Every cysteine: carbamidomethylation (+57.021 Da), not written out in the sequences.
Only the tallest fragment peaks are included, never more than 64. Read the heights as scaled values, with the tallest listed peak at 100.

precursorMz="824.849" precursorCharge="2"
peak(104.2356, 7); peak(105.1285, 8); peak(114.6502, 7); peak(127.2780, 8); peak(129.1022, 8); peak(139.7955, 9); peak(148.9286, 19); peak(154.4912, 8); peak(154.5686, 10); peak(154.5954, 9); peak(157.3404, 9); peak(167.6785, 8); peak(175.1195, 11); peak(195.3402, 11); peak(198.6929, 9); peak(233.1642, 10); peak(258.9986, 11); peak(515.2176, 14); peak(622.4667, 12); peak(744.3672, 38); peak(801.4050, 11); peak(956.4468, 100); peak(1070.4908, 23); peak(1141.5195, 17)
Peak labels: 175.1195: y1, 744.3672: y6, 956.4468: y8, 1070.4908: y9, 1141.5195: y10
Interpretation: TDGSM[+15.9949]ANPDTGYFTR
Assignment confidence: high
Mods: oxidation on M5
Calculated monoisotopic mass: 1647.6835 Da
Backbone bonds with an ion: 5 of 14
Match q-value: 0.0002

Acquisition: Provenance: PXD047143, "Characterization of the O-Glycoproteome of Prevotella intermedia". The biological source of the sample is Prevotella intermedia ATCC 25611 = DSM 20706. The sample: strain: ATCC 25611. Enzyme used for proteolysis: trypsin. Instrument: Orbitrap Fusion Lumos.